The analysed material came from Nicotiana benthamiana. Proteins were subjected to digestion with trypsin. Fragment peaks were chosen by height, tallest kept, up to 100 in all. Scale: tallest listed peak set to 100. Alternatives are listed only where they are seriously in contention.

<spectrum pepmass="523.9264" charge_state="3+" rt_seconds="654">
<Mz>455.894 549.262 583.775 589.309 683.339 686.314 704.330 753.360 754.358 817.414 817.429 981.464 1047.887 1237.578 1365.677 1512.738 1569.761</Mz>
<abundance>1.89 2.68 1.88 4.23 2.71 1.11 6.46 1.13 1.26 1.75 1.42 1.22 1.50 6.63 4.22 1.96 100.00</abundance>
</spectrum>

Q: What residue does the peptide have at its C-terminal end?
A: R (arginine).

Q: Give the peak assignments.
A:
mz,ion
589.309,y5
704.330,y6
817.414,y7
583.775,y10^2
1237.578,y11
1365.677,y12
683.339,y12^2
455.894,y12^3
1512.738,y13
753.360,b7
981.464,b9
686.314,y6-H2O
1569.761,parent

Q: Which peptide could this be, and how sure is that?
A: {"GFKAEGYIDGKNDR": "secure"}